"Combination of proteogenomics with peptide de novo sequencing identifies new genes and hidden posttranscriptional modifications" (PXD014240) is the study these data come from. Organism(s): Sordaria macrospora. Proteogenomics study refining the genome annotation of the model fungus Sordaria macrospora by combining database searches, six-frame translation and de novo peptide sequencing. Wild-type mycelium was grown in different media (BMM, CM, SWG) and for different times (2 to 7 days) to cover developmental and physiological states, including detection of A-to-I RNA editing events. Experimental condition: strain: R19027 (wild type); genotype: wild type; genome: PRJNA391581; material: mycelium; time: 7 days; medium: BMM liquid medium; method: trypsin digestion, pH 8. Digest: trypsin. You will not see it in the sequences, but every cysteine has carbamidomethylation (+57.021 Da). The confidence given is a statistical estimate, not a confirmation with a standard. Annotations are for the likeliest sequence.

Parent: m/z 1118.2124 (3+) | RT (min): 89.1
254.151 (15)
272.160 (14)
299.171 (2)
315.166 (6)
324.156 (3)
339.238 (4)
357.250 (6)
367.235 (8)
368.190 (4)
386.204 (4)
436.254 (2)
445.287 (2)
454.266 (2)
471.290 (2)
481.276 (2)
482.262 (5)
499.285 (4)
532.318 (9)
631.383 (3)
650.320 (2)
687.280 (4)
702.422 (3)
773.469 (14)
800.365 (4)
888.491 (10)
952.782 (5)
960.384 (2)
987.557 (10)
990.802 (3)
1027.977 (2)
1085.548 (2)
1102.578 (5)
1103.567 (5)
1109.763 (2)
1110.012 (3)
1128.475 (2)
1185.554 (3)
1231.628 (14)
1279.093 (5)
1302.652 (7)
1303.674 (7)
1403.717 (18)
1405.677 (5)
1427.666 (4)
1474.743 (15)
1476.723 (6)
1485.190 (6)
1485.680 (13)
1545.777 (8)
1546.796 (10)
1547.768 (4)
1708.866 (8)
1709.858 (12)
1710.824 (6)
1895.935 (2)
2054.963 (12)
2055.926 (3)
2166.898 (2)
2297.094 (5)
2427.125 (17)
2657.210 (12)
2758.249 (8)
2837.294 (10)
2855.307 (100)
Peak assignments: y14 = 1403.717, y15 = 1474.743, b3-H2O = 254.151, y8 = 773.469, b3 = 272.160, y12 = 1231.628, y17+i = 1709.858, y20 = 2054.963, y27-NH3 = 2837.294, y10 = 987.557, y9 = 888.491, y5 = 532.318, y17 = 1708.866, y16 = 1545.777, b4-H2O = 367.235, y13 = 1302.652, int. SIN = 315.166, y11 = 1102.578, y22 = 2297.094, b5-NH3 = 482.262, b5 = 499.285, int. PTTEEE = 687.280, int. ASIN = 386.204, y27²⁺ = 1427.666, y6 = 631.383, b11 = 1185.554, y7 = 702.422, b5-H2O = 481.276, y20²⁺ = 1027.977, y11-NH3 = 1085.548, a5 = 471.290, y4 = 445.287
Best match: LASINPTTEEEICSVYAATAEDVDAAVSAARK (99%)
Chemical formula: C141H230N38O54S
Mass error: +0.4 ppm
Matched intensity: 48%
Protein match: aldehyde dehydrogenase (NAD(+)) (SMACR_06449, A0A8S8ZH80)
Protein positions: 84-115
Organism: Sordaria macrospora